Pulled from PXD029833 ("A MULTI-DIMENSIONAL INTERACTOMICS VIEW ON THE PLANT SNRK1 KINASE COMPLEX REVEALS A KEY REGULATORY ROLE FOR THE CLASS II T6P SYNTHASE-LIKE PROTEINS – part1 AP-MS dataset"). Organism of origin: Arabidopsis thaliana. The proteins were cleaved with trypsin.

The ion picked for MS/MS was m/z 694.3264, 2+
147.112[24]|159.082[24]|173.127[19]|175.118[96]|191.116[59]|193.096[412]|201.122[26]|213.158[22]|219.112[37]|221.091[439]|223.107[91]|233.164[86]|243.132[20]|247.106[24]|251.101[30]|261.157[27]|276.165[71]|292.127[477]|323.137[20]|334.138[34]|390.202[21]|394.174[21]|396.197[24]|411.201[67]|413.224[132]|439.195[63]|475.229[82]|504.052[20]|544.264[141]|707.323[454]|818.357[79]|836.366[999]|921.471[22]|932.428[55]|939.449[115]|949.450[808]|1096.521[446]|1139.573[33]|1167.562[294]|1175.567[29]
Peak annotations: 175.118 (y1); 276.165 (y2); 413.224 (y3); 544.264 (y4); 707.323 (y5); 836.366 (y6); 949.450 (y7); 475.229 (y7++); 1096.521 (y8); 1167.562 (y9); 221.091 (b2); 292.127 (b3); 439.195 (b4); 396.197 (y3-NH3); 818.357 (y6-H2O); 932.428 (y7-NH3); 193.096 (a2); 411.201 (a4); 191.116 (int AF-CO); 219.112 (int AF); 233.164 (int FI-CO); 243.132 (int IE); 261.157 (int FI); 390.202 (int FIE)
Possible identities: {"GYAFIEYMHTR": "firm"}
PTMs: none
Calculated monoisotopic mass: 1386.6391 Da
Precursor error: -0.6 ppm
Intensity explained: 91%
Bond coverage: 9 of 10
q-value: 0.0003
Order not fixed by the main ion series: G1-Y2